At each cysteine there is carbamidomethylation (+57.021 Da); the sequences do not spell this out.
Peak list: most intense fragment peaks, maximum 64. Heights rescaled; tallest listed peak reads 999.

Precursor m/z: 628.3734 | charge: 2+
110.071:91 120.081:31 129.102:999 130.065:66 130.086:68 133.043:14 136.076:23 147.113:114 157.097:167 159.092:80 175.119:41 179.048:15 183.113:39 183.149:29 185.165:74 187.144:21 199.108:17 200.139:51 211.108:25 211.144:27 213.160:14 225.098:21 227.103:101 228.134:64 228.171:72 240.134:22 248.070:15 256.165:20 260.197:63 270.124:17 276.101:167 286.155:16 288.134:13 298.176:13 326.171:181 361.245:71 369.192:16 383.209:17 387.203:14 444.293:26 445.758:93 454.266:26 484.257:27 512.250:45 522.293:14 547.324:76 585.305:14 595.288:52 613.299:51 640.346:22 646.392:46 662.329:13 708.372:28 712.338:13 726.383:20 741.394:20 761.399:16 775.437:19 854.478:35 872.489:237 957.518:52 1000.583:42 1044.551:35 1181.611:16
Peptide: (carb)-LVKPEVWTLK (prob. 99%)
Mods: carbamylation on the N-terminus | Molecular formula: C60H98N14O15 | Error: -1.1 ppm | Matched intensity: 67% | Bond coverage: 9 of 9 | Organism: Homo sapiens | Order taken from the database: none
Peak labels: a1 at 129.102, y1-NH3 at 130.086, y1 at 147.113, b1 at 157.097, immonium W at 159.092, int(PE-CO) at 199.108, int(PE) at 227.103, a2 at 228.171, b2 at 256.165, y2 at 260.197, int(WT-H2O) at 270.124, int(VW) at 286.155, int(WT) at 288.134, int(PEV) at 326.171, y3 at 361.245, int(VWT-H2O) at 369.192, int(VWT) at 387.203, int(VKPE) at 454.266, int(PEVW) at 512.250, y4 at 547.324, int(PEVWT) at 613.299, y5 at 646.392, int(PEVWTL) at 726.383, y6 at 775.437, y7-H2O at 854.478, y7 at 872.489, y8 at 1000.583

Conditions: The sample is from Homo sapiens. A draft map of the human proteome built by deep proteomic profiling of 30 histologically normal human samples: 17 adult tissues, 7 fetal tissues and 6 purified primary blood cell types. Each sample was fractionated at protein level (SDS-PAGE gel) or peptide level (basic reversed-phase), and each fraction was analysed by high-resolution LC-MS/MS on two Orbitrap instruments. The sample: clinical group: histologically normal; time: adult; material: monocytes; extract: basic reversed-phase peptide fractionation; method: basic reversed-phase fractionation, LTQ Orbitrap Velos; fraction: 01. Which fragmentation method? HCD.